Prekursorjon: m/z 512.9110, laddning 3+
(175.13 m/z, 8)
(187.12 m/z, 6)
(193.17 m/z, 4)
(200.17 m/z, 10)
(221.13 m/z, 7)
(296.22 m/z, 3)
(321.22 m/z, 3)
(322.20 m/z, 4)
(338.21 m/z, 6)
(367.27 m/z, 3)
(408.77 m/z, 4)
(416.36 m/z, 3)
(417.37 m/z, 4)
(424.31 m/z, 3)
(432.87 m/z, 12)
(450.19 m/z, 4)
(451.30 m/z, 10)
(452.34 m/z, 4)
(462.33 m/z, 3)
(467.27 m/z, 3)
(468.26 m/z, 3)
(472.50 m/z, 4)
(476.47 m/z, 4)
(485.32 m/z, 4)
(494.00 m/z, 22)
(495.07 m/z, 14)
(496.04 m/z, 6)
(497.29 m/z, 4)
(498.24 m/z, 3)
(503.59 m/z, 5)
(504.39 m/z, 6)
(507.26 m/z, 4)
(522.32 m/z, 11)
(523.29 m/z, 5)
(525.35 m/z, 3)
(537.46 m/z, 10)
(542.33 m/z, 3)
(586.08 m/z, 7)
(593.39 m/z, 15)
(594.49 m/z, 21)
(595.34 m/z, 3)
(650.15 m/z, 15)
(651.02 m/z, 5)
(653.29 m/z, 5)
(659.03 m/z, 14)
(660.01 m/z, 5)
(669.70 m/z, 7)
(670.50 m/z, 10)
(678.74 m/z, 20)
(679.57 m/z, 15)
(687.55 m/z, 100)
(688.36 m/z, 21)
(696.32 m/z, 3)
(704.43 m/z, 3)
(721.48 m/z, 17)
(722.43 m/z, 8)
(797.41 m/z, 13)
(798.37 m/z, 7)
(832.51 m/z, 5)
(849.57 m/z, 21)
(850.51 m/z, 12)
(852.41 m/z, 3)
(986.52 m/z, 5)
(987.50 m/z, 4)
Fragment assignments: y1 at 175.13, y2 at 338.21, y3 at 451.30, y4 at 522.32, y5 at 593.39, y6 at 721.48, y7 at 849.57, y8 at 986.52, y8(2+) at 494.00, y9(2+) at 537.46, y10(2+) at 594.49, y11(2+) at 659.03, y12(2+) at 687.55, b2 at 221.13, b7(2+) at 408.77, y2-NH3 at 321.22, y6-NH3 at 704.43, y7-NH3 at 832.51, a2 at 193.17, a3 at 322.20, y6 M+1 at 722.43, y7 M+1 at 850.51, y8 M+1 at 987.50
Proposed peptide: YGENSHQQAALYR
How sure: 99%
Monoisotopic mass: 1535.7117 Da
Bond coverage: 12 of 12
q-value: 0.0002
Precursor neutral mass: 1535.711 Da
Order not fixed by the main ion series: none

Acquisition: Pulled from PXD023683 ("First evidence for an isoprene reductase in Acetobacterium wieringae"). Sample conditions: organism: enrichment culture (Acetobacterium wieringae and Comamonas sp.); material: cells; medium: H2/bicarbonate minimal medium; treatment: no isoprene; time: 10 days. Digested with trypsin. The mass spectrometer used was Orbitrap Fusion Lumos, with HCD as the fragmentation method. Fragment masses are of low resolution, good to about 0.5 m/z.